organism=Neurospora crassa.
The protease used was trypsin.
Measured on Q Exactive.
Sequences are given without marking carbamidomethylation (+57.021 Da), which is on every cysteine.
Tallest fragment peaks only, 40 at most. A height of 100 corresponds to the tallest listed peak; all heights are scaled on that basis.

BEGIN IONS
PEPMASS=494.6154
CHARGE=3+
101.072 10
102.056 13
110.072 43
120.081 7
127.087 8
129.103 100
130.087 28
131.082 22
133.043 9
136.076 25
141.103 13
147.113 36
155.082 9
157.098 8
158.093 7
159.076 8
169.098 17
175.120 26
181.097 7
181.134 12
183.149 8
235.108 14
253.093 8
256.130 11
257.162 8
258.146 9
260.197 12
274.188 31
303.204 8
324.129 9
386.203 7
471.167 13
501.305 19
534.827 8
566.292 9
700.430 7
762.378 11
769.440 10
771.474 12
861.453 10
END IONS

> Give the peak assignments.
y1 (147.113); y3 (303.204); y5 (501.305); y7 (700.430); y8 (771.474); y11²⁺ (534.827); b2 (159.076); b3 (256.130); y1-H2O (129.103); y1-NH3 (130.087); a2 (131.082); internal TGV (258.146)

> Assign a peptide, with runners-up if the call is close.
SAPASPTVAAKPTGVK
P(correct): 99%

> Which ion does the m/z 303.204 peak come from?
The peak at m/z 303.204 is assigned to y3, which represents the last 3 residues (GVK), charge 1+.